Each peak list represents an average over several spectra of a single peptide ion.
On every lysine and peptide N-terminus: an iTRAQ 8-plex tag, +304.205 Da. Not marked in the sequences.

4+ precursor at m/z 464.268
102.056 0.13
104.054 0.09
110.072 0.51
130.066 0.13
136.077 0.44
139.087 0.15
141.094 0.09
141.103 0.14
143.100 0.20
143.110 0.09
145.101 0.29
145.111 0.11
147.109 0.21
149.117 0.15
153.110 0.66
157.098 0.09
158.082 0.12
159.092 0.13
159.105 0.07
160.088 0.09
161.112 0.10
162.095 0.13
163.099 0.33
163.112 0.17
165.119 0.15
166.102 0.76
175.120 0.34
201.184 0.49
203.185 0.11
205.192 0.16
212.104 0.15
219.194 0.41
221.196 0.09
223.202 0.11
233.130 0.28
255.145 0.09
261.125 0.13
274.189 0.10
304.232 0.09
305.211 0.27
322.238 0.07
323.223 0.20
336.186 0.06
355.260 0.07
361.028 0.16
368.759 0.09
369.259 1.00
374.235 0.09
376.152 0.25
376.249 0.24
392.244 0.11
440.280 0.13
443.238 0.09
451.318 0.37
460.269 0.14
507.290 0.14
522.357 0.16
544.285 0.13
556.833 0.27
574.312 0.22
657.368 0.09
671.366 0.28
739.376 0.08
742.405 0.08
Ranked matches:
1. KPYDAPNWVR, probability 0.99
Modifications: only the fixed ones
Species: Escherichia coli
Annotation: 175.120 y1, 274.189 y2, 460.269 y3, 574.312 y4, 671.366 y5, 336.186 y5^2+, 742.405 y6, 369.259 b1^2+, 556.833 b4^2+, 443.238 y3-NH3, 376.152 internal PYD, 136.077 Y immonium, 159.092 W immonium, 305.211 intact tag

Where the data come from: Sample source (organism): Escherichia coli. Fragmentation by HCD.